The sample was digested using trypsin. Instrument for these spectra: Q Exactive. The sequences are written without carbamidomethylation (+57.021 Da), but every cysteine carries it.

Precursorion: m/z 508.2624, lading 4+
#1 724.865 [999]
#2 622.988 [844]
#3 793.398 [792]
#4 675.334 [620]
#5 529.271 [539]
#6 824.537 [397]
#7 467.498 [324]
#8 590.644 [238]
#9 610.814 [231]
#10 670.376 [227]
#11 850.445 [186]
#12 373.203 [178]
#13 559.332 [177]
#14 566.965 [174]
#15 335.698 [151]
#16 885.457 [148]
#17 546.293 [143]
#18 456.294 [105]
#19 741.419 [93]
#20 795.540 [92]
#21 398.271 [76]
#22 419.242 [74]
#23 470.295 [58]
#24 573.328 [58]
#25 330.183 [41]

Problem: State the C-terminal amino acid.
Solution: R (arginine).

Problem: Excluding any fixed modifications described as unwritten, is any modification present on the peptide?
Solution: No reportable modification.

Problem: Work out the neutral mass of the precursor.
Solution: 2029.020 Da, obtained as 4 × (m/z − 1.00728).

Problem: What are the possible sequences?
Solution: YPALHVEENFRGNVQTR
ID confidence: 99%

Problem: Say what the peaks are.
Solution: 419.24 -> int(PALH) | 467.50 -> y16++++ | 529.27 -> y13+++ | 546.29 -> y9++ | 566.97 -> y14+++ | 590.64 -> y15+++ | 610.81 -> y10++ | 622.99 -> y16+++ | 675.33 -> y11++ | 724.87 -> y12++ | 793.40 -> y13++ | 885.46 -> y15++